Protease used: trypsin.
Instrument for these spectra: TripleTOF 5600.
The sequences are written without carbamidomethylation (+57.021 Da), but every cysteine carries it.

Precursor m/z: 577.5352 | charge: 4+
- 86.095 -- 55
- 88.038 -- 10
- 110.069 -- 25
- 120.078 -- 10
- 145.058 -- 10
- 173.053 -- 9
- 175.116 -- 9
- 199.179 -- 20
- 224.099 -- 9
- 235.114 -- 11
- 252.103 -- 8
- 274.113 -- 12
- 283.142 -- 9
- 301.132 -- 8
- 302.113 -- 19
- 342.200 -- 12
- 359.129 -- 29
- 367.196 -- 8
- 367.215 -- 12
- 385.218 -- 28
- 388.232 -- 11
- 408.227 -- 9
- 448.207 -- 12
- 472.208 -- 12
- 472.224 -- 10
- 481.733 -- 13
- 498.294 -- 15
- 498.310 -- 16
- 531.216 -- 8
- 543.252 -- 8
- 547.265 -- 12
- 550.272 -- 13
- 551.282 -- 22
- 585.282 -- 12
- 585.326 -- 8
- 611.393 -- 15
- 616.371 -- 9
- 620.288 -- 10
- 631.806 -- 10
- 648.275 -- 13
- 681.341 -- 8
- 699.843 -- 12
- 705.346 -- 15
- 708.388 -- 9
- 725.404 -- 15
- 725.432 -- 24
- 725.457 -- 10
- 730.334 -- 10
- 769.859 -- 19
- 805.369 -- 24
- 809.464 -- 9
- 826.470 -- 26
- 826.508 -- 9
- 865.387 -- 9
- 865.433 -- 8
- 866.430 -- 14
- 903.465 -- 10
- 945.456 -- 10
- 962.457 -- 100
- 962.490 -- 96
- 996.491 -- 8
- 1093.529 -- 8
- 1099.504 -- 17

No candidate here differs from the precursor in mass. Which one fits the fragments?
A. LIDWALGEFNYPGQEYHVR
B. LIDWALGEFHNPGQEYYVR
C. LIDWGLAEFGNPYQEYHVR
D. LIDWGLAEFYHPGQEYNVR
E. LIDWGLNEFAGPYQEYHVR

D (LIDWGLAEFYHPGQEYNVR). Ion matches (b and y): 5 for A, 5 for B, 6 for C, 11 for D and 3 for E.

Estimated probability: 0.99
Ion assignments:
m/z 175.116: y_1
m/z 388.232: y_3
m/z 865.433: y_7
m/z 962.457: y_8
m/z 481.733: y_8²⁺
m/z 550.272: y_9²⁺
m/z 631.806: y_10²⁺
m/z 705.346: y_11²⁺
m/z 769.859: y_12²⁺
m/z 805.369: y_13²⁺
m/z 342.200: b_3
m/z 945.456: y_8-NH3
m/z 199.179: a_2
m/z 283.142: int. PGQ
m/z 472.224: int. IDWG
m/z 86.095: imm(L/I)
m/z 88.038: imm(D)
m/z 110.069: imm(H)
m/z 120.078: imm(F)